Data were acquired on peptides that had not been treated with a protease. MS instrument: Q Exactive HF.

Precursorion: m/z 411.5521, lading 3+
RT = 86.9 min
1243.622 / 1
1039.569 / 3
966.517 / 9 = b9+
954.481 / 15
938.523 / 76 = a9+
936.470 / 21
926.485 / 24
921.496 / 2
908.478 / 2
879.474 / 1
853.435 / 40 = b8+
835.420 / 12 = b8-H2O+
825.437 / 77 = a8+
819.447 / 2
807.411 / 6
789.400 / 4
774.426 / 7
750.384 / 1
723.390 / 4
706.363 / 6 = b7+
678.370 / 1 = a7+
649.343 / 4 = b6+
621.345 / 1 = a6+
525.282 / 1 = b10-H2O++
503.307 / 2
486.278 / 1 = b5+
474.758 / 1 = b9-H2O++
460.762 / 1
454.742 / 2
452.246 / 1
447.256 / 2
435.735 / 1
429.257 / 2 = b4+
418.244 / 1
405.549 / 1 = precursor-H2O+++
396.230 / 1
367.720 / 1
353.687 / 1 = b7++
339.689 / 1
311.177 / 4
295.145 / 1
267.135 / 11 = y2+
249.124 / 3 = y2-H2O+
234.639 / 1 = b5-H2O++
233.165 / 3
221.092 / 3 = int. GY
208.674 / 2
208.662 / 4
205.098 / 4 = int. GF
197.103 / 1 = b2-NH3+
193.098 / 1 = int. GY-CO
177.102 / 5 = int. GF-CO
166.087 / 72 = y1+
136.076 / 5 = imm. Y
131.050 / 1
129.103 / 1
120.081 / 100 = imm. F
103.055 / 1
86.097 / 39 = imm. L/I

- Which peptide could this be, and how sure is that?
  GRSKGYGFITF (prob. 99%)

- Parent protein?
  RNA-binding protein 39 (RBM39, Q14498), residues 288 to 298 (shared; other genes: 1).

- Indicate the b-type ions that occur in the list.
  b4, b5, b6, b7, b8 and b9.

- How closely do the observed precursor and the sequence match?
  Calculated m/z: 411.5523; error: -0.4 ppm.

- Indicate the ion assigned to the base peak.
  The identity of the m/z 120.081 peak is imm. F: the immonium ion of phenylalanine.